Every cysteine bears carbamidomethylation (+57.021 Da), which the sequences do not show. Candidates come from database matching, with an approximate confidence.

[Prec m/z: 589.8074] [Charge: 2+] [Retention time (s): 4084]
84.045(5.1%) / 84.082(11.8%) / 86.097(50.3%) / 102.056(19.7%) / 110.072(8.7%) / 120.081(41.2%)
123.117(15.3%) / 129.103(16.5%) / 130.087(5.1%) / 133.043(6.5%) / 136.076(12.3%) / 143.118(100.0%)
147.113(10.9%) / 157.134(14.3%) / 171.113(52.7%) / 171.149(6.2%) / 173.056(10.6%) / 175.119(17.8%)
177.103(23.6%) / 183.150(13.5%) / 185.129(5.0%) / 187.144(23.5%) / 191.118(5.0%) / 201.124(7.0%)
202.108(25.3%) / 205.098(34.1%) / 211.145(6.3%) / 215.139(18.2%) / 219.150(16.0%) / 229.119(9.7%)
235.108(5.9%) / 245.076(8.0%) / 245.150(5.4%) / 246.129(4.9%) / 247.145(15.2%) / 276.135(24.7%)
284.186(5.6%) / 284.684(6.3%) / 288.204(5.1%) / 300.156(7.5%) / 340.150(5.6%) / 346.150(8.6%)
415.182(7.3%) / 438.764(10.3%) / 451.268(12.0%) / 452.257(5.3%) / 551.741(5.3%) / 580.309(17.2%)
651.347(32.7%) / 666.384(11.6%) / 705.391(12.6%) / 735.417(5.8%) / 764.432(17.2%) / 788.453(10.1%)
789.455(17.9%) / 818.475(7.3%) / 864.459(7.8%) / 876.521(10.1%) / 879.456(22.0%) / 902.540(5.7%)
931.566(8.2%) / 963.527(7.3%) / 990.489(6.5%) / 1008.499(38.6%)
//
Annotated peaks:
175.119 → y1
288.204 → y2
451.268 → y3
580.309 → y4
651.347 → y5
764.432 → y6
879.456 → y7
1008.499 → y8
171.113 → b2
300.156 → b3
415.182 → b4
990.489 → y8-H2O
143.118 → a2
157.134 → internal LA-CO
185.129 → internal LA
201.124 → internal VE-CO
229.119 → internal VE
245.076 → internal ED
84.045 → Imm-E-H2O
86.097 → Imm-L/I
102.056 → Imm-E
136.076 → Imm-Y
Top candidate: AVEDLAEYLR (confidence 0.99)
Modified residues: none; Molecular formula: C52H83N13O18; Error: +2.0 ppm; Matched intensity: 48%; Bond coverage: 8 of 9; Species: Ectocarpus siliculosus

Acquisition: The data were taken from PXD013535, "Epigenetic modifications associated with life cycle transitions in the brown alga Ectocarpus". Biological source: Ectocarpus siliculosus. Experimental condition: strain: Ec32; material: histones from isolated nuclei; extract: acid-extracted histones, SDS-PAGE gel band, protease digest. Proteolytic enzyme: trypsin. Acquired on Q Exactive HF-X with HCD.